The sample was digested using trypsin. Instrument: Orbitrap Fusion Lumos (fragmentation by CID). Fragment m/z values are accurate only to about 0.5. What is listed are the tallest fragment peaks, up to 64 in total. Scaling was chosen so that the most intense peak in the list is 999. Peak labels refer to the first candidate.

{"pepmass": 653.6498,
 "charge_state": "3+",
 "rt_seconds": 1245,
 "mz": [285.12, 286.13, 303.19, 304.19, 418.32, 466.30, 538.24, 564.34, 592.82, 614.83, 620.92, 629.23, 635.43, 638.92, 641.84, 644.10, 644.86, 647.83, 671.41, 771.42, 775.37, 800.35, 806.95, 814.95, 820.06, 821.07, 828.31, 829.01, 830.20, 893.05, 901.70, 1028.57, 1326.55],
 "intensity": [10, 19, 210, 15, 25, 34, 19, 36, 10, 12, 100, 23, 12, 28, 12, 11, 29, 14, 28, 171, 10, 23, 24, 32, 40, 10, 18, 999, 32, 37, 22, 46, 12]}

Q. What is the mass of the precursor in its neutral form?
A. It is 1957.928 Da, since (m/z − 1.00728) × 3 gives that value.

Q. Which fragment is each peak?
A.
- y2, 303.19
- y3, 418.32
- y7++, 466.30
- y5-H2O, 629.23
- y10++, 644.86
- b4, 671.41
- b11++, 771.42
- y6, 775.37
- b5, 800.35
- y13++, 814.95
- b12-H2O++, 820.06
- b12++, 829.01
- b13++, 893.05
- b7, 1028.57

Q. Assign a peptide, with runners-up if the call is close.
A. (+229.16)-TPNEEIDRQNDDQR (99%)

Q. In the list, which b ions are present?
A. b4, b5, b7, b11, b12 and b13.

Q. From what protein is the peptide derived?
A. Dedicator of cytokinesis protein 7 (DOCK7, Q96N67), residues 214 to 227.

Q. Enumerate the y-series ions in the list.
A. y2, y3, y6, y7, y10 and y13.